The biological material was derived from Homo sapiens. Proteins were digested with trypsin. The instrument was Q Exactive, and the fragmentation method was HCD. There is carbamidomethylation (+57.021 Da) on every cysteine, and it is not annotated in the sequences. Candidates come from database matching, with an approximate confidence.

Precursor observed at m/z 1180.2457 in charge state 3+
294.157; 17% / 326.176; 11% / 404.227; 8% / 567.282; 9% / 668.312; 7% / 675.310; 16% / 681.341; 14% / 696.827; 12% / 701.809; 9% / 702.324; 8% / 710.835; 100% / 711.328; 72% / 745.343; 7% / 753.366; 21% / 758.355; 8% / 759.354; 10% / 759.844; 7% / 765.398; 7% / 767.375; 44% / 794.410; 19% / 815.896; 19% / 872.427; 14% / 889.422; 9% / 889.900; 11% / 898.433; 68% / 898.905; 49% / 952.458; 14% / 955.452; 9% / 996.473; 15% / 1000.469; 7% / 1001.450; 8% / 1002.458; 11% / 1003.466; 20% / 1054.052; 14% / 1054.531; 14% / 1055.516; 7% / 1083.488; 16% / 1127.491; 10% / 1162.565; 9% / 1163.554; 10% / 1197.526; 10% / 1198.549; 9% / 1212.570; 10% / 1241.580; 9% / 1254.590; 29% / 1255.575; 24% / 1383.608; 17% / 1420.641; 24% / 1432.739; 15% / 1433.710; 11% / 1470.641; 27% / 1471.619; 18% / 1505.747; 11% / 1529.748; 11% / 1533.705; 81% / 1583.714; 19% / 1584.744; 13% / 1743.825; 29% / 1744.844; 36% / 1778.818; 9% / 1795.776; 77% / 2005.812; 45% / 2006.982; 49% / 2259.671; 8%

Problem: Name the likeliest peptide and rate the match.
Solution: GHVTWSFHGPENAIPIPDLSEGNSSDINYQTR 99%

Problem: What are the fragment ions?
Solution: y3 +QTR at 404.227, y4 +Y at 567.282, y5 +N at 681.341, y6 +I at 794.410, y8 +SD at 996.473, y9 +S at 1083.488, y10 +N at 1197.526, y11 +G at 1254.590, y12 +E at 1383.608, y13 +S at 1470.641, y14 +L at 1583.714, y16 +PD at 1795.776, y18++ +PI at 1003.466, b3 +GHV at 294.157, b6 +TWS at 668.312, b8 +FH at 952.458, b12++ at 675.310, b13 +A at 1420.641, b13++ at 710.835, b14 +I at 1533.705, b14++ at 767.375, b15++ +P at 815.896, b16++ +I at 872.427, y16-NH3 at 1778.818, y16-NH3++ at 889.900, b13-H2O++ at 701.809, b14-H2O++ at 758.355, b22-H2O++ at 1162.565

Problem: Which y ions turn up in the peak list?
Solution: y3, y4, y5, y6, y8, y9, y10, y11, y12, y13, y14, y16 and y18.